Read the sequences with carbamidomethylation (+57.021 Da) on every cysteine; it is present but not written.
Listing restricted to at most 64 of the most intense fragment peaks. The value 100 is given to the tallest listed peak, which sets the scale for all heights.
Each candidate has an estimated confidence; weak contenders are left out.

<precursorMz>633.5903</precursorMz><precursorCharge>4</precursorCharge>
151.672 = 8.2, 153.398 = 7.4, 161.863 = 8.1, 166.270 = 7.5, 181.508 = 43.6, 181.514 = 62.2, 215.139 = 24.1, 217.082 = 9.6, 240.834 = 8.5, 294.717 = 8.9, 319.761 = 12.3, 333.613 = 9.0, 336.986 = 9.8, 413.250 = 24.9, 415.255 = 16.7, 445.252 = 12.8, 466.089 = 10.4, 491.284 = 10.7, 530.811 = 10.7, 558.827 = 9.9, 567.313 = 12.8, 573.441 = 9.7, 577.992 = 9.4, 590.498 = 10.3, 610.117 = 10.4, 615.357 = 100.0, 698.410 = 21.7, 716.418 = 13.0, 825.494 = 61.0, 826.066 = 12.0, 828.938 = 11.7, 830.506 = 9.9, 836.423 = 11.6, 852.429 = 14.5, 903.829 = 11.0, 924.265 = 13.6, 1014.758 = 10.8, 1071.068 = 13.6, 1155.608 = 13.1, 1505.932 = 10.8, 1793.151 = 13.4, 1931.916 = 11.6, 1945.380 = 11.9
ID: ITSLTSLITSMDLSENPLGLNGVR
P(correct): 90%
Modified residues: none
Chemical formula: C108H187N29O38S
Calculated monoisotopic mass: 2530.3313 Da
Error: +0.3 ppm
Intensity explained: 39%
Bonds covered: 7 of 23
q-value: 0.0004
Protein: DUF4476 domain-containing protein (CHLRE_10g424600v5, A0A2K3D9F4)
Precursor neutral mass: 2530.332 Da
Residues the ladder does not order: I1-T2, S3-L4, T5-L7, I8-L13, S14-N16, P17-L18, G19-L20, N21-R24
Marked peaks: 215.139 b2; 413.250 y8²⁺; 415.255 b4; 445.252 y4; 615.357 y6; 698.410 b7-H2O; 716.418 b7; 825.494 y8; 1155.608 y11

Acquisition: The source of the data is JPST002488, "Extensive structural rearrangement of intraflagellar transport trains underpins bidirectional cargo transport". Sample from Chlamydomonas reinhardtii. Sample conditions: strain: CC-4422 (dhc1b-3, mt+); genotype: dhc1b-3 temperature-sensitive dynein-2 heavy chain mutant; material: cilia; treatment: 34 °C for 10 hours, in situ DSSO cross-linking; medium: Tris-acetate-phosphate (TAP); extract: DSSO cross-linked peptides, size exclusion chromatography fraction; fraction: SEC A4. Protease used: trypsin. The data come from Orbitrap Eclipse.